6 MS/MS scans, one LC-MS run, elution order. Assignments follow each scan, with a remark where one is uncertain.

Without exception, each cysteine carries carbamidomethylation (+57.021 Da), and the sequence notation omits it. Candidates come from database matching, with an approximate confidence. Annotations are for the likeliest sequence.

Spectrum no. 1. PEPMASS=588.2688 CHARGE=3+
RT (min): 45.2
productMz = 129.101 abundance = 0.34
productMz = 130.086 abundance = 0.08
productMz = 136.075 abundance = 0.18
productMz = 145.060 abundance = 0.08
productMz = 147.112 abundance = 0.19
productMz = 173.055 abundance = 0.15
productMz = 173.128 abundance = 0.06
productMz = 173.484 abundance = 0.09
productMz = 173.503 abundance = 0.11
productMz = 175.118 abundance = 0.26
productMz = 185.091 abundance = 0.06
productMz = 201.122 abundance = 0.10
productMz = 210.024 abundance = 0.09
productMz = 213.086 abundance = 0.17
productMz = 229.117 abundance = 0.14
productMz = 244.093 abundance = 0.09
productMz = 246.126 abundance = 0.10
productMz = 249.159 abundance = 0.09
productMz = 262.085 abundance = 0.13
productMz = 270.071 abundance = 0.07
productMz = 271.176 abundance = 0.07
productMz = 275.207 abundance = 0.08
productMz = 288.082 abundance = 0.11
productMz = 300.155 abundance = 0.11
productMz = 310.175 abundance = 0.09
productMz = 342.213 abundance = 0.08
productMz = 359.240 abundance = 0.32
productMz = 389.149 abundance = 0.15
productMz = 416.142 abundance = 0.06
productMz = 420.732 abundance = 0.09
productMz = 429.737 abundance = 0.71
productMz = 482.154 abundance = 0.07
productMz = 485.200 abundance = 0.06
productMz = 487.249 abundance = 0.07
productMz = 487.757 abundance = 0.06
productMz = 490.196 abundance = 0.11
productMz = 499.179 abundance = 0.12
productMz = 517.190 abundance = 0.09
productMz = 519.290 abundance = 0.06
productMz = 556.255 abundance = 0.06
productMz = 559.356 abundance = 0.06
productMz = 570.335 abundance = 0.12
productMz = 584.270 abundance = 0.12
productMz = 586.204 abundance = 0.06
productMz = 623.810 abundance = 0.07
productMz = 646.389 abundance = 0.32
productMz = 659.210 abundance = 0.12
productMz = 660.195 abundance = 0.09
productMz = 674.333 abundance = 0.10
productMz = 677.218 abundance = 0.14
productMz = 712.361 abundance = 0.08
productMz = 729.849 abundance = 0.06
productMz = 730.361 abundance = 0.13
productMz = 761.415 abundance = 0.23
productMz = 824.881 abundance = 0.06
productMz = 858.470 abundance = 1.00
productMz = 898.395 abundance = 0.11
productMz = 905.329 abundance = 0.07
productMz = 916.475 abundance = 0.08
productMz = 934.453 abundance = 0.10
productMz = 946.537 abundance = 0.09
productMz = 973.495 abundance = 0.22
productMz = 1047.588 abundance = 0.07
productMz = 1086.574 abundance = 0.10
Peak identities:
147.112	y1 +K
275.207	y2 +K
559.356	y5 +ANV
646.389	y6 +S
761.415	y7 +D
858.470	y8 +P
429.737	y8²⁺
973.495	y9 +D
487.249	y9²⁺
1086.574	y10 +L
623.810	y11²⁺ +C
674.333	y12²⁺ +T
173.055	b2 +N(deam)G
288.082	b3 +D
416.142	b4 +Q
517.190	b5 +T
677.218	b6 +C
905.329	b8 +LD
129.101	y1-H2O
130.086	y1-NH3
420.732	y8-H2O²⁺
729.849	y13-NH3²⁺
270.071	b3-H2O
499.179	b5-H2O
659.210	b6-H2O
660.195	b6-NH3
145.060	a2
185.091	int DP-CO
201.122	int LD-CO
213.086	int DP
229.117	int LD
244.093	int DQ
262.085	int TC
342.213	int NVK
389.149	int CLD
485.200	int PDSAN
490.196	int TCLD
584.270	int PDSANV
Top hit: N(deam)GDQTCLDPDSANVKK, strong
Modified residues: deamidation on N1; Formula: C70H115N21O30S; Error: +0.4 ppm; Matched intensity: 69%; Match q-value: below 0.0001; Measured neutral mass: 1761.785 Da

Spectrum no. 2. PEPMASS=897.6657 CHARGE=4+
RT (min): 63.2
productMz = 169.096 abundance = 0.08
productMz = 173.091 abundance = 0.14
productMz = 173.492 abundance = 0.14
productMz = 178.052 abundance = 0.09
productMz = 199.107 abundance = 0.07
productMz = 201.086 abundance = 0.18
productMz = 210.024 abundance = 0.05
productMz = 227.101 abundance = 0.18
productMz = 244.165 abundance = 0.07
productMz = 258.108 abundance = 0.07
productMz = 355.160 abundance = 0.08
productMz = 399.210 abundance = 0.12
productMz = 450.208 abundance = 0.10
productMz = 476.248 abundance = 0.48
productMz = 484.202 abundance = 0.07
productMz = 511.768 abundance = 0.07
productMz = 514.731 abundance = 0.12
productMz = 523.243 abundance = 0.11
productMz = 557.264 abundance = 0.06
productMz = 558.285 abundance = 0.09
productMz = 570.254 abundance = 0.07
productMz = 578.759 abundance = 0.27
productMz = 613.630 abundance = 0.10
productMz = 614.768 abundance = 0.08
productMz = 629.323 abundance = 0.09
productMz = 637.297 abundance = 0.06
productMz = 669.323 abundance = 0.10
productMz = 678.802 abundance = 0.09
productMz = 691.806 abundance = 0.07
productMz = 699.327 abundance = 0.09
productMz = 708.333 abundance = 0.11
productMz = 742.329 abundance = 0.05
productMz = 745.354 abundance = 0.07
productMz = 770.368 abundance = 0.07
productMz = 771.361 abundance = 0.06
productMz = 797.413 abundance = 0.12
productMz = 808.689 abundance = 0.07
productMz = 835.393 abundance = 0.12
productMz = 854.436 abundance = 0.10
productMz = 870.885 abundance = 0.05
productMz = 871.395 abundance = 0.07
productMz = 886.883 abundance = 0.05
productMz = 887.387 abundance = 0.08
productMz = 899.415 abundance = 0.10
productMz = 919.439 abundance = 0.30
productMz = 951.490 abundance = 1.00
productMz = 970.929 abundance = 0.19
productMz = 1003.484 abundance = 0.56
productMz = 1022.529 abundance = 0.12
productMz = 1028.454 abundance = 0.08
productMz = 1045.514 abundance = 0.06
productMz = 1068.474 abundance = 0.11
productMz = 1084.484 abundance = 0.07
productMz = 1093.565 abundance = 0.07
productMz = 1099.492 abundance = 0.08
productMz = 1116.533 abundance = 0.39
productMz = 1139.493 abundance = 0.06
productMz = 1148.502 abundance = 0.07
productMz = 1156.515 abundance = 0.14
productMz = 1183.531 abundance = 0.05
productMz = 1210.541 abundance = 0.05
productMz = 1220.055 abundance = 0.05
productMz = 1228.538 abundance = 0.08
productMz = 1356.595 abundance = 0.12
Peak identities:
244.165	y2 +PK
558.285	y6
629.323	y7 +A
797.413	y9 +PA
399.210	y9²⁺
854.436	y10 +G
951.490	y11 +P
476.248	y11²⁺
1022.529	y12 +A
511.768	y12²⁺
1093.565	y13 +A
835.393	y18²⁺
919.439	y20²⁺ +PA
1003.484	y22²⁺ +PA
1116.533	y24²⁺ +PE
201.086	b2 +AE
771.361	b7
899.415	b9 +GA
450.208	b9²⁺
1099.492	b11 +AE
1228.538	b12 +E
614.768	b12²⁺
1356.595	b13 +Q
678.802	b13²⁺
1210.541	b12-H2O
1139.493	b22-NH3²⁺
173.091	a2
169.096	int PA
199.107	int EP-CO
227.101	int EP
258.108	int EQ
355.160	int EQP
484.202	int EEQP
Top hit: AEPEKSEGAAEEQPEPAPAPEQEAAAPGPAAGGEAPK with a sodium ion in place of a proton (+21.982 Da); the site is not settled, weak
Measured neutral mass: 3586.634 Da

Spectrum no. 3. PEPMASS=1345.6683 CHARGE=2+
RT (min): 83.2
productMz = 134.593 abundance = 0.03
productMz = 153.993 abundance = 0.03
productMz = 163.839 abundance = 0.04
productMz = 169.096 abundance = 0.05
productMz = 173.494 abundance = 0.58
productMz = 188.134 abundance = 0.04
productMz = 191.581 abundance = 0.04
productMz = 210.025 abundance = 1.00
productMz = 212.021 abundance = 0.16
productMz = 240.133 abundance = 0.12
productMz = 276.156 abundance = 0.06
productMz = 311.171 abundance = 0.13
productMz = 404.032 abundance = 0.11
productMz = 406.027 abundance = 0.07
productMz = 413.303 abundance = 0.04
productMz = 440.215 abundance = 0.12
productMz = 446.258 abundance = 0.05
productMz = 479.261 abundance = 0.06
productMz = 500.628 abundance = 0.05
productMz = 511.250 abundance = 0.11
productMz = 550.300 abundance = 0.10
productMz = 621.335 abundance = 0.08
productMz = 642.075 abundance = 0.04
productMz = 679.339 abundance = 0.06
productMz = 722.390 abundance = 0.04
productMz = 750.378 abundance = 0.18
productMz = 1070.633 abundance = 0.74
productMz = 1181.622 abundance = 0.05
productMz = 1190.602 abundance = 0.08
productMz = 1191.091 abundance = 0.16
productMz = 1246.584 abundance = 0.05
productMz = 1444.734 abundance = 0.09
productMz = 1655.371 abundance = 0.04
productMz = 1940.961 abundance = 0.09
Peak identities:
276.156	y2 +KE
446.258	y4 +AV
1444.734	y15
1940.961	y20
1190.602	y25²⁺
169.096	b2 +AP
240.133	b3 +A
311.171	b4 +A
479.261	b6 +PA
550.300	b7 +A
621.335	b8 +A
750.378	b9 +E
1246.584	b14
440.215	int PAAAE
Top hit: APAAPAAAEPQAEAPAAAASSEQSVAVKE, strong
Modified residues: none; Formula: C114H184N32O43; Error: +0.9 ppm; Matched intensity: 27%; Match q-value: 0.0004; Protein's organism: Mus musculus; Measured neutral mass: 2689.322 Da

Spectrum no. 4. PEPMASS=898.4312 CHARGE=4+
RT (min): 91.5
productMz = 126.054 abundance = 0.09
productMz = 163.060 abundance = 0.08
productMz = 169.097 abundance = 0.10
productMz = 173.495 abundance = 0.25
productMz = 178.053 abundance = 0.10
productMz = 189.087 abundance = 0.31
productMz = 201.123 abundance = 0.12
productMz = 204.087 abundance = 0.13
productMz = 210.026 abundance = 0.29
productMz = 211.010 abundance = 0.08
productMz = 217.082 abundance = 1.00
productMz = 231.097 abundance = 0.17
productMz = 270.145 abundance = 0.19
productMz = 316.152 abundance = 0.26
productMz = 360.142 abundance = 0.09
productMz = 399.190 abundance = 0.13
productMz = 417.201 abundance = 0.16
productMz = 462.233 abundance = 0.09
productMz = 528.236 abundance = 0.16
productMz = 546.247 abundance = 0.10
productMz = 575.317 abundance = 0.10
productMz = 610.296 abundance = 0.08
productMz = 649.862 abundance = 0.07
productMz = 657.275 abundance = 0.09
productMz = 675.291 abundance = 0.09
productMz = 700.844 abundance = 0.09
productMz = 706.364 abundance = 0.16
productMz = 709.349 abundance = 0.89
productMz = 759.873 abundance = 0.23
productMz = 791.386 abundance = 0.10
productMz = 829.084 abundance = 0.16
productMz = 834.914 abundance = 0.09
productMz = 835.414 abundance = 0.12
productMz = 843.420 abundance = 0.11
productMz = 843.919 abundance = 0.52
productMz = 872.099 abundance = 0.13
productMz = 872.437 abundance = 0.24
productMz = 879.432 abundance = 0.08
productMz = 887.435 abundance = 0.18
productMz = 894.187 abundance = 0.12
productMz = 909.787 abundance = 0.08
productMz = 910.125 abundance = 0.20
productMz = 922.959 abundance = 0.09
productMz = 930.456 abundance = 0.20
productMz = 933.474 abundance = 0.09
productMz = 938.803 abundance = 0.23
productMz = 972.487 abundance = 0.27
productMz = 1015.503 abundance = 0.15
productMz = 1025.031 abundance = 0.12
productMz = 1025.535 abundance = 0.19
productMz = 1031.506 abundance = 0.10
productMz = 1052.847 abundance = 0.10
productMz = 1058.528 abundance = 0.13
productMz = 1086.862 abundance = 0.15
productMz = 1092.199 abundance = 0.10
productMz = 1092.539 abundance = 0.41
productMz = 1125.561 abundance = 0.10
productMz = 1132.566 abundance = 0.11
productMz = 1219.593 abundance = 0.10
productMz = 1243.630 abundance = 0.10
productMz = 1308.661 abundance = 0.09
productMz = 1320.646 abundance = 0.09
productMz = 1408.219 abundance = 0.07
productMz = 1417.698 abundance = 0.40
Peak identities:
462.233	y4
575.317	y5 +L
706.364	y6 +M
843.420	y7 +H
930.456	y8 +S
1031.506	y9 +T
1219.593	y11 +ST
610.296	y11²⁺
1320.646	y12 +T
1417.698	y13 +P
709.349	y13²⁺
759.873	y14²⁺ +T
843.919	y16²⁺ +PA
887.435	y17²⁺ +S
922.959	y18²⁺ +A
791.386	y22³⁺
829.084	y23³⁺ +I
872.099	y24³⁺ +E
909.787	y25³⁺ +L
938.803	y26³⁺ +S
972.487	y27³⁺ +T
1015.503	y28³⁺ +E
1092.199	y30³⁺ +TE
217.082	b2 +SE
316.152	b3 +V
417.201	b4 +T
546.247	b5 +E
675.291	b6 +E
834.914	y16-H2O²⁺
399.190	b4-H2O
528.236	b5-H2O
657.275	b6-H2O
189.087	a2
169.097	int PA
201.123	int VT
270.145	int PAT
360.142	int TEE
835.414	y16-H2O²⁺ isotope
872.437	y24³⁺ isotope
910.125	y25³⁺ isotope
1092.539	y30³⁺ isotope
Top hit: SEVTEETSLEINRQEASPATPTSTTSHMLASER with an M+1 precursor, very strong
Modified residues: none; Formula: C146H241N43O60S; Matched intensity: 75%; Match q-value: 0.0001; Protein's organism: Mus musculus; Measured neutral mass: 3589.696 Da (M+1 peak)

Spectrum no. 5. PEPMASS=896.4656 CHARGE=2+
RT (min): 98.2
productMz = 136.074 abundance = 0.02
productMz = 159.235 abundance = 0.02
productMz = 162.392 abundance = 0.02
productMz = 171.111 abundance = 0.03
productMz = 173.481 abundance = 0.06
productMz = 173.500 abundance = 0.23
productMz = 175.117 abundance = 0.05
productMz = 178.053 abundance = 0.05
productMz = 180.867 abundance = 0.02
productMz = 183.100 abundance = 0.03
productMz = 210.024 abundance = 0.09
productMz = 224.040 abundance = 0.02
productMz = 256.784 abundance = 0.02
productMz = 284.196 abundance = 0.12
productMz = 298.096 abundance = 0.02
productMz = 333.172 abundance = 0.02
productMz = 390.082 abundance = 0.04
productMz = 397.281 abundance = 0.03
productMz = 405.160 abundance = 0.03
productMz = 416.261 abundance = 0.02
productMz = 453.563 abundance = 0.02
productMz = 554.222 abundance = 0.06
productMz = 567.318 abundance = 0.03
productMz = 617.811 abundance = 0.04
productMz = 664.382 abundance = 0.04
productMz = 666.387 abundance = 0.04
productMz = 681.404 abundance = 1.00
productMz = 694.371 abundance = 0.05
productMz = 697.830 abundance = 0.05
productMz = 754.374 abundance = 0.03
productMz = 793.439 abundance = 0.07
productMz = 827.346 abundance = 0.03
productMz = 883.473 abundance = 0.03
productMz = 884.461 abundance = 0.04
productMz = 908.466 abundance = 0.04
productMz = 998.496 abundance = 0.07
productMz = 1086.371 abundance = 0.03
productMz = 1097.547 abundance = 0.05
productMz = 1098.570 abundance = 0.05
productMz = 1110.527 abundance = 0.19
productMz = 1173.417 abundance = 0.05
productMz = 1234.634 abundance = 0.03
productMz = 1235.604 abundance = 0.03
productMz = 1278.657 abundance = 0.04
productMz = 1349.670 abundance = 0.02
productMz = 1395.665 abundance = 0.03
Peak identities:
175.117	y1 +R
416.261	y3 +QL
681.404	y6 +PPA
883.473	y8 +SD
998.496	y9 +D
1097.547	y10 +V
1234.634	y11 +H
617.811	y11²⁺
697.830	y12²⁺ +C
754.374	y13²⁺ +L
171.111	b2 +GI
284.196	b3 +L
397.281	b4 +L
694.371	b6 +CH
793.439	b7 +V
908.466	b8 +D
1110.527	b10 +SD
567.318	y5-NH3
664.382	y6-NH3
298.096	int CH
Top hit: GILLCHVDSDPPAQLR with an M+1 precursor, very strong
Modified residues: only the fixed ones; Formula: C77H127N23O24S; Matched intensity: 65%; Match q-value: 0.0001; Protein's organism: Mus musculus; Measured neutral mass: 1790.917 Da (M+1 peak)

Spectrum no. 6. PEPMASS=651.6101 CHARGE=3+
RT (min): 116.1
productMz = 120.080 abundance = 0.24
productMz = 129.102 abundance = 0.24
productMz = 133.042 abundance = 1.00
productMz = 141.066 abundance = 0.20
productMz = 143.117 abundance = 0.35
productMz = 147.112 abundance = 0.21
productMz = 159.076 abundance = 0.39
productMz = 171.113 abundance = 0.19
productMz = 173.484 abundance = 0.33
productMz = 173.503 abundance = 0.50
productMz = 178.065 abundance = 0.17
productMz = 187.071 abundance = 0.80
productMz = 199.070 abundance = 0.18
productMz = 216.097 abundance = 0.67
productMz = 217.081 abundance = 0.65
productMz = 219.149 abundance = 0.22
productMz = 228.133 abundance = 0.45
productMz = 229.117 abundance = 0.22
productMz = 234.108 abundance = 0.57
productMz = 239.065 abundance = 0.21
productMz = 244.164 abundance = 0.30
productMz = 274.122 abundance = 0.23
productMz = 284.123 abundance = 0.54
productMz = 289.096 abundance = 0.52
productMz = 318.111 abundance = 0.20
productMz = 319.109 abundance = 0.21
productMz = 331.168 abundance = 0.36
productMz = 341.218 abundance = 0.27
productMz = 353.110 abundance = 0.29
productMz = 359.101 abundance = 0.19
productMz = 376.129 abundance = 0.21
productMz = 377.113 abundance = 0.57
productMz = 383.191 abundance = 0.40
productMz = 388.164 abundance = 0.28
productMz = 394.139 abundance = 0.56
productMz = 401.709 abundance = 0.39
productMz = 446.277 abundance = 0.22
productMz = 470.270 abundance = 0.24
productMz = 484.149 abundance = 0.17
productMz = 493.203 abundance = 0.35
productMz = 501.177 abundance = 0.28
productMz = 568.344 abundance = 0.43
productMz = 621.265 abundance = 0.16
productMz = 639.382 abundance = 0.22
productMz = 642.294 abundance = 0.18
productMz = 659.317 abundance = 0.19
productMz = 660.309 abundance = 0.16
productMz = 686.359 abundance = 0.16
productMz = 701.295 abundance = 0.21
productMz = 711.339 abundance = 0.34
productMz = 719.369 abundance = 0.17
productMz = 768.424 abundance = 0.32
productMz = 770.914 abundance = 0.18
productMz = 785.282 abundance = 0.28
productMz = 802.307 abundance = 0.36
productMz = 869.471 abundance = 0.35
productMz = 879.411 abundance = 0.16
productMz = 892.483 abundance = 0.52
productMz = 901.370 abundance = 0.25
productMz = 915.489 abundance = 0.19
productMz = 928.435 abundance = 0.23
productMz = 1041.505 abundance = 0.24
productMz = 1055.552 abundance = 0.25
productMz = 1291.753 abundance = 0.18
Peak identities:
234.108	y2 +QS
394.139	y3 +C
621.265	y5 +NL
187.071	b2 +GE
318.111	b3 +M
802.307	b8
901.370	b9 +V
216.097	y2-H2O
217.081	y2-NH3
376.129	y3-H2O
377.113	y3-NH3
501.177	b5-H2O
785.282	b8-NH3
159.076	a2
284.123	int PGE
319.109	int CSA
341.218	int LNL
383.191	int PGEV
388.164	int NLC
133.042	imm C(cam)
Top hit: GEMSNPGEVCSALNLCQS, strong
Modified residues: only the fixed ones; Formula: C76H125N23O31S3; Error: +0.5 ppm; Matched intensity: 43%; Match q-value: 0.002; Protein's organism: Mus musculus; Measured neutral mass: 1951.808 Da

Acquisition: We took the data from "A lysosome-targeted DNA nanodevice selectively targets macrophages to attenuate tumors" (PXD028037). The analysed material came from Mus musculus. Protease used: trypsin. The measurements used Orbitrap Fusion Lumos as the mass spectrometer and HCD for fragmentation.